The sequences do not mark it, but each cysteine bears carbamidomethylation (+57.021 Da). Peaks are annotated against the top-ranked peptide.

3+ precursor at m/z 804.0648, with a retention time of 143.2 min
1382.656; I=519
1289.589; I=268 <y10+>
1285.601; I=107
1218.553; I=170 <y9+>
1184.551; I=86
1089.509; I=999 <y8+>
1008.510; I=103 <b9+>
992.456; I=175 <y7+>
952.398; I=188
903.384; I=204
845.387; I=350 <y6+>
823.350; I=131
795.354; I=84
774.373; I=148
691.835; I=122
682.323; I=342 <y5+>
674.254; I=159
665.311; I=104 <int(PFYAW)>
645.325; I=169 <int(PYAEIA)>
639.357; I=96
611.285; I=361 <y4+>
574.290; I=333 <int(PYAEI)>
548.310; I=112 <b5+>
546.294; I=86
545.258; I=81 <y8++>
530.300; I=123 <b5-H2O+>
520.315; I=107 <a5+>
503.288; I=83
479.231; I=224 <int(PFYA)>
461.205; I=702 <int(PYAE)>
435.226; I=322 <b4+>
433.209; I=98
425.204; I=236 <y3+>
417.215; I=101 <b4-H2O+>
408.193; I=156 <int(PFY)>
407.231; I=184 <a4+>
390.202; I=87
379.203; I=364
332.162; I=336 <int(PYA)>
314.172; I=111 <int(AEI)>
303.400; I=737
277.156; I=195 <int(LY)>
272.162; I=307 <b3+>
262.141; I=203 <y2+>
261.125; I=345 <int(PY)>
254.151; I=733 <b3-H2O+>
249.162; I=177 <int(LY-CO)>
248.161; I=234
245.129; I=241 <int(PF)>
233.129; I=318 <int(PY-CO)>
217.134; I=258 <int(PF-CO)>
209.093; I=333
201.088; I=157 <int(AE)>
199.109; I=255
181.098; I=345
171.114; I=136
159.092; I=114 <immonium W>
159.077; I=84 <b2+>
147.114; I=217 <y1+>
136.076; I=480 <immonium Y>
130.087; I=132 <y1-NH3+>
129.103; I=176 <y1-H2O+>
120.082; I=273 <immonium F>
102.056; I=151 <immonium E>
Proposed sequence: GTLYIPYAEIAEPFYAWYDK
Match probability: 0.99
Modifications: none | Molecular formula: C119H160N22O32 | Monoisotopic mass: 2409.1569 Da | Precursor mass error: +6.5 ppm | Share of listed intensity explained: 70% | Cleavages seen: 15 of 19 | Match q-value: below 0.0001 | Protein: 26-29kD-proteinase (CtsK1, Q9V3U6) | Taxon: Drosophila melanogaster

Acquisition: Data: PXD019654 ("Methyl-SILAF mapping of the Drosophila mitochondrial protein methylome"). Material from Drosophila melanogaster was analysed. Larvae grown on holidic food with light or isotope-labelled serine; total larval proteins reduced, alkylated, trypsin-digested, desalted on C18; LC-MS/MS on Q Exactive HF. The peptides come from proteins digested with trypsin. Fragmentation: HCD.